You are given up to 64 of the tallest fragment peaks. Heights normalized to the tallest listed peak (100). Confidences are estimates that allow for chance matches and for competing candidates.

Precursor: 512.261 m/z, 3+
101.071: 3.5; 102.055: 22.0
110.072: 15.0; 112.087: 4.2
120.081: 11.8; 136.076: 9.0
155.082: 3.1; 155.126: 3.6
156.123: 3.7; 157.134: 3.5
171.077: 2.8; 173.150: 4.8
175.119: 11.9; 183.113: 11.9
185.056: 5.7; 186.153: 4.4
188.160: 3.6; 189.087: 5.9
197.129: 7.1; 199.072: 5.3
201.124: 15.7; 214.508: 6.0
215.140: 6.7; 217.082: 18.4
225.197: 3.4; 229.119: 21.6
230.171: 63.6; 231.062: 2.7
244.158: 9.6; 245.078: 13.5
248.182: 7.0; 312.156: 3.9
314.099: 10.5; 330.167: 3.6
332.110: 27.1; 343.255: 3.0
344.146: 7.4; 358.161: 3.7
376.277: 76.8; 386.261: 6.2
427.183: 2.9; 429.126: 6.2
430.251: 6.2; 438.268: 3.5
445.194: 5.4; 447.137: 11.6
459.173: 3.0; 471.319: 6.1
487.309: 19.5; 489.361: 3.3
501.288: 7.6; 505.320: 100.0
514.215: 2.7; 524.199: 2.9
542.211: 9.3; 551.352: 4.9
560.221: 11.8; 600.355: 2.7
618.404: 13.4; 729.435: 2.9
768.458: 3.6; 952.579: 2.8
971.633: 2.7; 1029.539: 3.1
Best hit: LDTDDLDEIEK(tmt)
Confidence: 99%
Other candidates: none
Molecular formula: C62[13C]4H108N13[15N]O27
Calculated mass: 1533.7613 Da
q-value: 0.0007
Annotated peaks: 505.320 -> y2, 376.277 -> y1, 230.171 -> cleaved tag, 332.110 -> internal-DTD, 102.055 -> E immonium, 229.119 -> b2, 487.309 -> y2-H2O, 217.082 -> internal-DT, 201.124 -> a2, 245.078 -> internal-DE, 618.404 -> y3, 560.221 -> b5, 447.137 -> internal-DTDD, 314.099 -> internal-DTD-H2O, 244.158 -> y2-H2O^2+, 542.211 -> b5-H2O, 344.146 -> internal-DDL, 189.087 -> internal-DT-CO, 445.194 -> b4, 199.072 -> internal-DT-H2O, 312.156 -> b3-H2O, 358.161 -> internal-LDE, 330.167 -> b3, 459.173 -> internal-DDLD, 729.435 -> y4-H2O, 427.183 -> b4-H2O, 231.062 -> internal-DD

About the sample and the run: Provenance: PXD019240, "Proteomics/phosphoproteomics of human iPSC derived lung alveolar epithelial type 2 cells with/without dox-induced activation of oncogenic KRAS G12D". Sampled organism(s): Homo sapiens. The sample: strain: iPSC line with NKX2-1 GFP and SFTPC tdTomato reporters; material: iPSC-derived alveolar epithelial type 2 cells; genotype: doxycycline-inducible KRAS G12D in AAVS1; extract: whole proteome; tmt mix: doxycycline vs vehicle. Digestion: trypsin. Data were collected on Q Exactive HF-X. Note that fragments of known charge are reported as if singly charged.